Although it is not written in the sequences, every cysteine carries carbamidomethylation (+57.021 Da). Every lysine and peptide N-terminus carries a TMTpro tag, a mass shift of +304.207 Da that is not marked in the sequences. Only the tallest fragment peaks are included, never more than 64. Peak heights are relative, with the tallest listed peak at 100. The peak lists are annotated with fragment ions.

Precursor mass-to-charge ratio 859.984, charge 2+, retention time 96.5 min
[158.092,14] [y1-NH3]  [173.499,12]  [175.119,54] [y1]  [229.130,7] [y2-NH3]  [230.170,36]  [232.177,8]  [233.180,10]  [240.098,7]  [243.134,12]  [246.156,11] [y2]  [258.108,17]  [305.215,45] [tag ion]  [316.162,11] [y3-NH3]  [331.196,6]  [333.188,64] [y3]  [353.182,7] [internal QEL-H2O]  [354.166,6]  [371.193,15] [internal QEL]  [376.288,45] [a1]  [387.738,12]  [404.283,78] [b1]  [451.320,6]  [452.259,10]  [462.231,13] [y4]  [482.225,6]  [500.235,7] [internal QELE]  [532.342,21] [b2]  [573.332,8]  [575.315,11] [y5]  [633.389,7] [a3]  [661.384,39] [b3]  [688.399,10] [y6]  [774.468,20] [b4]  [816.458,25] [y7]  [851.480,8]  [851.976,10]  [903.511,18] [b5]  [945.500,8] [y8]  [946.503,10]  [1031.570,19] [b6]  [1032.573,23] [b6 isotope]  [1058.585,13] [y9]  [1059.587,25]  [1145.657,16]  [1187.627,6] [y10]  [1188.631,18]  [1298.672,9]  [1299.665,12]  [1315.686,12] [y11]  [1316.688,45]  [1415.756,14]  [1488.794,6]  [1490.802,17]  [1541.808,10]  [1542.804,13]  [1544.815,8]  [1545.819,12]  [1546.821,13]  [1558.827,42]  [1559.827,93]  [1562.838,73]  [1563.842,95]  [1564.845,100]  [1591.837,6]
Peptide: VQELEQLIESAR - 99%
Share of listed intensity explained: 43%
Backbone bonds with an ion: 11 of 11
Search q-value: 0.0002
Precursor neutral mass: 1717.953 Da

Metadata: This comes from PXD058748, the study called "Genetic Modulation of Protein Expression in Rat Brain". Sample from Rattus norvegicus. Sample conditions: material: whole brain. Enzyme used for proteolysis: trypsin. Instrument used: Orbitrap Fusion. Fragmentation used: HCD.